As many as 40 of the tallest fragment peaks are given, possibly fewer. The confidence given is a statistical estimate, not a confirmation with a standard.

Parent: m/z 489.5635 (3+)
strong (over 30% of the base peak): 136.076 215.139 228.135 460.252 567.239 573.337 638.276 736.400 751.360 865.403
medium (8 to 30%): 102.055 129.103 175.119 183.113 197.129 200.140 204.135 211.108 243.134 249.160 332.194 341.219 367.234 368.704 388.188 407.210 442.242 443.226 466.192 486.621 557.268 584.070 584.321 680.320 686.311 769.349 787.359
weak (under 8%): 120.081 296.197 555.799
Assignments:
567.239	y4
638.276	b11-NH3²⁺
442.242	b4
102.055	immonium E
680.320	y5
787.359	b7
686.311	b6
557.268	b5
769.349	b7-H2O
175.119	y1
407.210	y3
Candidates, best first:
- RN[Deamidated]GIDETIC[Carbamidomethyl]TMR - 90%
Mods: deamidation on N2 and carbamidomethylation on C9
Molecular formula: C57H99N19O22S2
Calculated monoisotopic mass: 1465.6653 Da
Error: +2.3 ppm
Intensity explained: 28%
Precursor neutral mass: 1465.669 Da

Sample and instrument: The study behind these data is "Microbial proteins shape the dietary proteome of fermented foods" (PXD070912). The sample: material: tempeh; extract: SDS lysate, S-Trap tryptic peptides. The peptides result from digestion with trypsin. The fragmentation method was HCD, and the measurements were made on Orbitrap Exploris 480.